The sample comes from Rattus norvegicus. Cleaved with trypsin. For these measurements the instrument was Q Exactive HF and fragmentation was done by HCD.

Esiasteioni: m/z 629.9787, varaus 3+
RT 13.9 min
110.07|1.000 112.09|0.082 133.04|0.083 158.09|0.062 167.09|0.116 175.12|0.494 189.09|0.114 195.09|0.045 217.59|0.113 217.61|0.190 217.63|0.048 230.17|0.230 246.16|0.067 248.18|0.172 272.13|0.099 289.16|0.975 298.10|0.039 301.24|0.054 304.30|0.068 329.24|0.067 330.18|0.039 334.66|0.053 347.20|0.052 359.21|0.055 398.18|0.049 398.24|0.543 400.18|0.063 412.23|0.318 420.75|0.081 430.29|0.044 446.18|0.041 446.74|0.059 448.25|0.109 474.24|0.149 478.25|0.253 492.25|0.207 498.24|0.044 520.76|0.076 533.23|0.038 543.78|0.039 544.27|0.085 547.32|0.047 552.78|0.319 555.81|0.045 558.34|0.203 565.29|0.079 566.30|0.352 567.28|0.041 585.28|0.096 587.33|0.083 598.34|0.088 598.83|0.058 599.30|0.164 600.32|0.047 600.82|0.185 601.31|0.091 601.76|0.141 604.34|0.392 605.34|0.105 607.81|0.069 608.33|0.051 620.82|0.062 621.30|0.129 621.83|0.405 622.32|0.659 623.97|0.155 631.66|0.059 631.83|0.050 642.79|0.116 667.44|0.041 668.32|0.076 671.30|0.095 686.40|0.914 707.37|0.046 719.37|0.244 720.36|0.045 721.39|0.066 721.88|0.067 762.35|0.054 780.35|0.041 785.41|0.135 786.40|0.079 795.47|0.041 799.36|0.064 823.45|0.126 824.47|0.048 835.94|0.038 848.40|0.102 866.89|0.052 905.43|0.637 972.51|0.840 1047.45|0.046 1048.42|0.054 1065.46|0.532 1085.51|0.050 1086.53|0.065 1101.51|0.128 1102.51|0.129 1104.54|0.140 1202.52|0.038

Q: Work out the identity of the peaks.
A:
175.12: y1 +R
347.20: y3 +AT
448.25: y4 +T
547.32: y5 +V
604.34: y6 +G
719.37: y7 +D
848.40: y8 +E
905.43: y9 +G
1065.46: y10 +C(+57.02)
533.23: y10++
1202.52: y11 +H
601.76: y11++
780.35: y15++
329.24: b1 +(+229.16)-V
430.29: b2 +T
558.34: b3 +Q
686.40: b5 +AG
823.45: b6 +H
412.23: b6++
492.25: b7++ +C(+57.02)
520.76: b8++ +G
585.28: b9++ +E
642.79: b10++ +D
671.30: b11++ +G
158.09: y1-NH3
330.18: y3-NH3
1047.45: y10-H2O
1048.42: y10-NH3
762.35: b13-H2O++
301.24: a1
795.47: a6
623.97: precursor-H2O+++
167.09: int GH-CO
195.09: int GH
298.10: int HC(+57.02)
110.07: imm H
112.09: imm R-NH3
133.04: imm C(cam)
230.17: tag ion

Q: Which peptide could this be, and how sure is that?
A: (+229.16)-VTQAGHC(+57.02)GEDGVTATR, probability 0.99

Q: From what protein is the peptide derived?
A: Zinc finger protein 307 (Zkscan3, Q5FVP7), residues 190 to 205; the same sequence is also encoded elsewhere (other genes: 1).

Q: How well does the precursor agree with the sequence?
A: A theoretical m/z of 629.9775 puts the error at +1.9 ppm.

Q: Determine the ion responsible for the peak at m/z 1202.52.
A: The ion observed at m/z 1202.52 is y11. It represents the last 11 residues (HCGEDGVTATR), charge 1+.

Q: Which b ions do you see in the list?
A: b1, b2, b3, b5, b6, b7, b8, b9, b10 and b11.